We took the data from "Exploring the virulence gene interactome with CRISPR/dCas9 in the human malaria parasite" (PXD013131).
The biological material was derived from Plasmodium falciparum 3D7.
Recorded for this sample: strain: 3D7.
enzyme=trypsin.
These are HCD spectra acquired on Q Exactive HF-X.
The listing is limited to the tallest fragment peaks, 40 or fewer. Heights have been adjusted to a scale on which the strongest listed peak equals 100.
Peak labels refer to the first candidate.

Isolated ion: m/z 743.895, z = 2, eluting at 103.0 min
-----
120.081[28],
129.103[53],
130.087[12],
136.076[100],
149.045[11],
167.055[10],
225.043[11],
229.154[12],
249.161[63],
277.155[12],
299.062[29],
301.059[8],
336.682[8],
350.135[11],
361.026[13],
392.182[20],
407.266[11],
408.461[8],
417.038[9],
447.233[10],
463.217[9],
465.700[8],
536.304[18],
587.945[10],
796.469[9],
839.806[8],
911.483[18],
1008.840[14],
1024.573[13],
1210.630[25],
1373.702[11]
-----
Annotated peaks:
y3	407.266
y4	536.304
y6	796.469
y7	911.483
y8	1024.573
y10	1210.630
y11	1373.702
b2	277.155
b3	392.182
b4	463.217
y1-18	129.103
y1-17	130.087
a2	249.161
int. YDA	350.135
immonium F	120.081
immonium Y	136.076
Putative peptide: IYDALDFIEFIK, 0.99
Molecular formula: C73H107N13O20; Intensity explained: 71%; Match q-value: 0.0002; Protein: Plasmodium RESA N-terminal domain-containing protein (PF3D7_0830600, Q8IBD2); Protein's organism: Plasmodium falciparum; Order not fixed by the main ion series: F7-I8, F10-K12